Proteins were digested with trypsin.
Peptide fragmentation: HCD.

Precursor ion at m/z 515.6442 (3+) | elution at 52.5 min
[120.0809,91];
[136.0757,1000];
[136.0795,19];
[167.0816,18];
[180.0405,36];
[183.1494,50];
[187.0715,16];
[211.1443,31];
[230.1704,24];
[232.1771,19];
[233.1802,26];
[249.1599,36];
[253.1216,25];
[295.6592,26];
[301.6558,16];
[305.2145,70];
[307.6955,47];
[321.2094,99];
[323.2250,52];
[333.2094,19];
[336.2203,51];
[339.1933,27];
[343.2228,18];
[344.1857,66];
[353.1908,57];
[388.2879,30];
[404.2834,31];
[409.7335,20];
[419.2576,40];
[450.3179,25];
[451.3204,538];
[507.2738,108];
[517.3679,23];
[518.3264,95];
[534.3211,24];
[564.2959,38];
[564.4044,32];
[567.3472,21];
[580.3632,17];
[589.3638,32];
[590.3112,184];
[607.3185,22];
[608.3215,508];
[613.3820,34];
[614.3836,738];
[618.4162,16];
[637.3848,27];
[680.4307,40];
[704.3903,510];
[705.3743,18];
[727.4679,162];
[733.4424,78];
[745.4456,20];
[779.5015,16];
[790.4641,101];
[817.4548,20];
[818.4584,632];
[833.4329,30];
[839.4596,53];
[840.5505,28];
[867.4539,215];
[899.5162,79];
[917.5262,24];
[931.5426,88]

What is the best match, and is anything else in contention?
(+304.21)-SDTPLIYK(+304.21)
Conf.: very high
Next best: none in contention

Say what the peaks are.
136.08  immonium Y
183.15  int PL-CO
211.14  int PL
305.21  cleaved tag
307.70  y(2)^2
451.32  y(1)
507.27  b(2)
590.31  b(3)-H2O
608.32  b(3)
614.38  y(2)
705.37  b(4)
727.47  y(3)
790.46  a(5)
818.46  b(5)
840.55  y(4)
931.54  b(6)